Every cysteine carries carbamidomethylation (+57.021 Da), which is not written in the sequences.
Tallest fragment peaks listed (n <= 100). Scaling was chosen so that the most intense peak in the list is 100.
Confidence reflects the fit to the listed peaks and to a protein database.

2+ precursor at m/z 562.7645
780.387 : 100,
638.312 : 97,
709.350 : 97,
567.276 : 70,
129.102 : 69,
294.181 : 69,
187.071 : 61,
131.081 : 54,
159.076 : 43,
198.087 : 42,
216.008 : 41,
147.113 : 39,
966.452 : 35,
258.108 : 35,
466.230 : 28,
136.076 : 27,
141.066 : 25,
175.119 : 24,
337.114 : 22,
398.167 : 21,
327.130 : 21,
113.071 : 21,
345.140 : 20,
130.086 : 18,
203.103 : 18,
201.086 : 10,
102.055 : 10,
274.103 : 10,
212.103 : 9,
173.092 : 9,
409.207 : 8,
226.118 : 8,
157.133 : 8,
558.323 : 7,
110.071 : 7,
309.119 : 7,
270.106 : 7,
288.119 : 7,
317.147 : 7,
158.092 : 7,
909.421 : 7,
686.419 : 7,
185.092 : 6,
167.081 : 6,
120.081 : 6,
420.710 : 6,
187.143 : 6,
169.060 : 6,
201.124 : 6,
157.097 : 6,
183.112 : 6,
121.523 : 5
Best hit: GTGEAAATGDFK
How sure: very strong, 99%
Other contenders: -
Theoretical neutral mass: 1123.5146 Da; Precursor error: -0.1 ppm
Annotated peaks: 102.055 (Imm-E) | 120.081 (Imm-F) | 129.102 (y1-H2O) | 130.086 (y1-NH3) | 131.081 (a2) | 141.066 (b2-H2O) | 147.113 (y1) | 159.076 (b2) | 169.060 (int(GE-H2O)) | 173.092 (int(AT)) | 187.071 (int(GE)) | 198.087 (b3-H2O) | 201.086 (int(EA)) | 258.108 (int(GEA)) | 270.106 (int(TGE-H2O)) | 274.103 (int(TGD)) | 288.119 (int(TGE)) | 294.181 (y2) | 317.147 (a4) | 327.130 (b4-H2O) | 345.140 (b4) | 398.167 (b5-H2O) | 409.207 (y3) | 466.230 (y4) | 567.276 (y5) | 638.312 (y6) | 709.350 (y7) | 780.387 (y8) | 909.421 (y9) | 966.452 (y10)

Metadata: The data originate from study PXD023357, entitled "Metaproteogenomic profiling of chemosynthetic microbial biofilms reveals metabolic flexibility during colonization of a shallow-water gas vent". Sample details: organism: microbial mat metagenome (Epsilon- and Gammaproteobacteria); material: filamentous microbial biofilm; setting: shallow-water marine gas vent, about 3 m depth; extract: total protein, Laemmli buffer and urea, in-gel trypsin digest; method: label-free nanoLC-MS/MS, C18, Q Exactive HF, data-dependent acquisition. Digestion protease: trypsin.